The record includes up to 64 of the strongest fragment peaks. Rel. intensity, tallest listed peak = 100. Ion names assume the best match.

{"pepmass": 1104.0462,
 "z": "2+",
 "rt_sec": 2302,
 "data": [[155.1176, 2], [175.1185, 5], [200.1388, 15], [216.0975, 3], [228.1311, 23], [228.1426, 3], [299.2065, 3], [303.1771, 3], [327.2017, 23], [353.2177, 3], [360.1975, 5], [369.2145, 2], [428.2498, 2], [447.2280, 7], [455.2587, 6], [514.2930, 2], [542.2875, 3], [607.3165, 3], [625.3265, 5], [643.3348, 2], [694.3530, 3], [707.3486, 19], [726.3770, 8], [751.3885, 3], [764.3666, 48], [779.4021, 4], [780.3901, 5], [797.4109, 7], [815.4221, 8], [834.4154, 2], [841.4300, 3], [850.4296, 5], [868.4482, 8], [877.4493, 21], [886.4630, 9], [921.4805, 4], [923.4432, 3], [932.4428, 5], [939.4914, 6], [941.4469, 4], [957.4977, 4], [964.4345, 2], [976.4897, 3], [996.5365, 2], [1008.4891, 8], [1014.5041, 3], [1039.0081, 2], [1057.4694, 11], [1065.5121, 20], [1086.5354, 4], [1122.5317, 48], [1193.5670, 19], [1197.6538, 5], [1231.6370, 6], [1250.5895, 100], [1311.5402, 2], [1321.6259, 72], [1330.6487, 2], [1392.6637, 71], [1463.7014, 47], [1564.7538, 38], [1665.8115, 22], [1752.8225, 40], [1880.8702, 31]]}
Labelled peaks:
y1	175.1185
y3	303.1771
y4	360.1975
y5	447.2280
y7	707.3486
y8	764.3666
y9	877.4493
y10	1008.4891
y11	1065.5121
y12	1122.5317
y13	1193.5670
y14	1250.5895
y15	1321.6259
y16	1392.6637
y17	1463.7014
y18	1564.7538
y20	1752.8225
y21	1880.8702
b2	228.1311
b3	327.2017
b4	455.2587
b5	542.2875
b6	643.3348
b8	815.4221
b9	886.4630
b10	957.4977
b15	1330.6487
y2-H2O	228.1426
b6-H2O	625.3265
b7-H2O	726.3770
b8-H2O	797.4109
b9-H2O	868.4482
b10-H2O	939.4914
a2	200.1388
a3	299.2065
a5	514.2930
internal QS	216.0975
internal LVQS	428.2498
First choice: NLVQSTTAAAGAGGMLGPYSGGAR
Confidence: 99%
Also possible: none
Modifications: none
Monoisotopic mass: 2206.0801 Da
Mass error: -1.0 ppm
Share of listed intensity explained: 87%
Backbone bonds with an ion: 20 of 23
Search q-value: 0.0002
Measured neutral mass: 2206.078 Da

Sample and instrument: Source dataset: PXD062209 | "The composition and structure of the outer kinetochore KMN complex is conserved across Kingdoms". This one is from Arabidopsis thaliana. Sample details: material: cell suspension culture; extract: GSrhino affinity purification, on-bead digest. Peptides were generated by digestion with trypsin. Mass spectrometer used: Q Exactive.